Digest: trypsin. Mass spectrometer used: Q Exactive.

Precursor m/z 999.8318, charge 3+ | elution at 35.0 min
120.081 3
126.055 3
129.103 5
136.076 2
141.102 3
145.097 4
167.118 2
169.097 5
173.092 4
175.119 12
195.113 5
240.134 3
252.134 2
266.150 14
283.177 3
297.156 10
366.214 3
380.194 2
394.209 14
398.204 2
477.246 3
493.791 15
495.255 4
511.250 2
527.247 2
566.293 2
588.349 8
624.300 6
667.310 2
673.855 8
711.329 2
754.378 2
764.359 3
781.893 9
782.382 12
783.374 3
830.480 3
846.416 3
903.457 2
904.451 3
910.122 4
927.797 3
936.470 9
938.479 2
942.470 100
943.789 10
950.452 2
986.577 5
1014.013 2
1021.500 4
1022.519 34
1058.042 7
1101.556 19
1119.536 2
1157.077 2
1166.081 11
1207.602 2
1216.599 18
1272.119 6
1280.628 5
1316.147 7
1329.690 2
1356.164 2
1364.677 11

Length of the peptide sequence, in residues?
It contains 29 residues.

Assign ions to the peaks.
141.102: int. AP-CO | 145.097: a2 | 167.118: int. PP-CO | 169.097: int. AP | 173.092: b2 | 175.119: y1 | 195.113: int. PP | 240.134: int. APA | 252.134: b3-H2O | 266.150: int. APP | 297.156: int. PAQ | 394.209: int. PPAQ | 398.204: int. PAQT | 493.791: y8^2 | 495.255: int. PPAQT | 527.247: int. PAQTE | 566.293: b6 | 588.349: y5 | 624.300: int. PPAQTE | 673.855: y12^2 | 781.893: y14^2 | 830.480: y7 | 846.416: y15^2 | 910.122: y26^3 | 938.479: y17^2 | 942.470: y27^3 | 986.577: y8 | 1014.013: y19-NH3^2 | 1022.519: y19^2 | 1058.042: y20^2 | 1101.556: y21^2 | 1157.077: y22-H2O^2 | 1166.081: y22^2 | 1207.602: y23-H2O^2 | 1216.599: y23^2 | 1272.119: y24-NH3^2 | 1280.628: y24^2 | 1316.147: y25^2 | 1356.164: y26-NH3^2 | 1364.677: y26^2

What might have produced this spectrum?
{"TAPPAQTESAPAAIESESTGDRLETALQR": 0.99}